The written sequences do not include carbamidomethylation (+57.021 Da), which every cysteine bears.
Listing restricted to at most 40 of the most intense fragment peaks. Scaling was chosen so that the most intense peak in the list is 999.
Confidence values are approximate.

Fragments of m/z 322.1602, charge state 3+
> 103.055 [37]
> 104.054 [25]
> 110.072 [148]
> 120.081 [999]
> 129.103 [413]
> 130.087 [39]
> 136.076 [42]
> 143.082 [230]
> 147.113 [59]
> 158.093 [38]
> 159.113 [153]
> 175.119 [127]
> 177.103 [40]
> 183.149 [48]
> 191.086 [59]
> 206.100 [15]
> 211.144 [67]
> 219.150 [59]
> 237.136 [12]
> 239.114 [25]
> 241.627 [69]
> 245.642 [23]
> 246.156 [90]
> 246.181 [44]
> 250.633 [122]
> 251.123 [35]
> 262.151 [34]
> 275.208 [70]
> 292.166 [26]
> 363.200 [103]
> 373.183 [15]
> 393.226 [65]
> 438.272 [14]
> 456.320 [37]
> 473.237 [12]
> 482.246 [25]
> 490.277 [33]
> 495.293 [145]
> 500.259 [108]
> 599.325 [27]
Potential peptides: {"SMFVHTSR": 0.99}
Mods: none
Formula: C41H65N13O12S
Calculated mass: 963.4596 Da
Bond coverage: 5 of 7
Source protein: Large ribosomal subunit protein uL3 (rpl-3, P59671)
Location: 342-349
Species: Neurospora crassa
Order not shown by the fragments: S1-F3
Explained peaks: immonium M (104.054); immonium H (110.072); immonium F (120.081); y1-NH3 (158.093); y1 (175.119); a2 (191.086); internal VH (237.136); internal HT (239.114); y4-H2O^2+ (241.627); y4^2+ (250.633); y2 (262.151); y3 (363.200); y4-H2O (482.246); y4 (500.259); y5 (599.325)

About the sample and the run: Organism of origin: Neurospora crassa. Experimental condition: strain: FGSC 2489; genotype: wild type; medium: Vogel's salts, pre-grown on 2% sucrose; treatment: cellobiose; dose: 0.5%; time: 2 minute. The peptides result from digestion with trypsin. Tandem mass spectra were obtained on Q Exactive.